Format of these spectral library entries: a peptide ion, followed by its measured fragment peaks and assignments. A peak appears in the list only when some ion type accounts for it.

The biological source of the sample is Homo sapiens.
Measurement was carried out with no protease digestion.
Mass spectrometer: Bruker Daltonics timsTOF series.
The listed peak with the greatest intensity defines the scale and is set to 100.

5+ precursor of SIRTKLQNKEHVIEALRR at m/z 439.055
253.1580[16] [y_6+++]
386.2440[53] [int. RTK]
498.3060[65] [y_4-NH3]
583.3380[33] [b_15+++]
586.3620[70] [b_5]
626.3680[36] [y_5-H2O]
627.3520[51] [y_5-NH3]
644.3770[27] [y_5]
699.4490[26] [b_6]
740.4340[40] [y_6-NH3]
757.4680[100] [y_6]
839.5030[20] [y_7-NH3]
856.5300[90] [y_7]
993.5870[84] [y_8]
1122.6250[50] [y_9]
1347.7480[23] [y_11-NH3]
1364.7710[29] [y_11]
Assignment confidence: confident

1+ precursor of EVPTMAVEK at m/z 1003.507
375.2220[13] [y_3]
401.1750[11] [int. PTMA]
427.2210[6] [b_4]
431.1930[7] [int. MAVE]
446.2520[11] [y_4]
500.2450[33] [int. PTMAV]
577.2930[10] [y_5]
611.2610[7] [b_6-H2O]
629.2920[45] [b_6]
728.3560[38] [b_7]
758.3620[14] [y_7-NH3]
775.3920[100] [y_7]
857.3940[6] [b_8]
985.4980[35] [precursor-H2O]
Assignment confidence: confident

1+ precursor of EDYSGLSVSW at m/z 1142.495
478.2250[10] [y_4]
534.1810[26] [b_5-H2O]
552.1890[24] [b_5]
591.3070[15] [y_5]
637.2710[32] [a_6]
647.2600[17] [b_6-H2O]
665.2700[82] [b_6]
724.3120[13] [a_7]
734.2950[100] [b_7-H2O]
752.3050[43] [b_7]
823.3730[15] [a_8]
833.3590[85] [b_8-H2O]
851.3740[56] [b_8]
910.4010[11] [a_9]
920.3930[27] [b_9-H2O]
938.4130[56] [b_9]
1124.4720[26] [precursor-H2O]
Assignment confidence: confident